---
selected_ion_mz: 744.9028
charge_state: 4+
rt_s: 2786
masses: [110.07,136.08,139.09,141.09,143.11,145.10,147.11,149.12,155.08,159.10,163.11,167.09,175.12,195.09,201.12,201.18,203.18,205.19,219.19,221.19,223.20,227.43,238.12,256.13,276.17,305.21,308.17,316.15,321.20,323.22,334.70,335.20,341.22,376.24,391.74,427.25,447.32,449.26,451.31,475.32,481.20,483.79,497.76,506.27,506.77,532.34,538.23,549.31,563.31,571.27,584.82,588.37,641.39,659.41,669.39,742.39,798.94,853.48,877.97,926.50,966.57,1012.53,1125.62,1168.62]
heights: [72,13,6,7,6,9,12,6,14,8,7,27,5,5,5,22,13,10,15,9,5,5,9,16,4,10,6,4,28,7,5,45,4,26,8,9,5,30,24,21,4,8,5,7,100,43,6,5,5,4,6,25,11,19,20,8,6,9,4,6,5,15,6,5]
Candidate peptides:
1. (itraq8)-AVGHLDDLPGTLSDLSDLH(cam)AHK(itraq8) (prob. 90%)
Modifications: an iTRAQ 8-plex tag on the N-terminus, carbamidomethylation on H19 and an iTRAQ 8-plex tag on K22 | Calculated monoisotopic mass: 2975.5926 Da | Error: -3.5 ppm | Share of listed intensity explained: 72% | Cleavages seen: 17 of 21
Identified fragments:
110.07	imm. H
155.08	int(PG)
167.09	int(GH-CO)
195.09	int(GH)
201.12	int(LS)
238.12	int(PGT-H2O)
256.13	int(PGT)
305.21	tag ion
316.15	int(LSD)
335.20	b4^2
376.24	b1
391.74	b5^2
427.25	y4^2
447.32	a2
449.26	b6^2
451.31	y1
475.32	b2
481.20	int(HLDD)
483.79	y5^2
497.76	b7-H2O^2
506.77	b7^2
532.34	b3
563.31	b8^2
571.27	int(PGTLSD)
584.82	y7^2
588.37	y2
659.41	y3
669.39	b4
742.39	y10^2
798.94	y11^2
853.48	y4
877.97	y13^2
926.50	y14^2
966.57	y5
1012.53	b7
1125.62	b8
1168.62	y7

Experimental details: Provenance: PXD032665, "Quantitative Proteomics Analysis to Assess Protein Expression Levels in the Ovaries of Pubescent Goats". The sample analysed here came from Capra hircus. Enzyme used for proteolysis: trypsin. Data acquired on Q Exactive HF.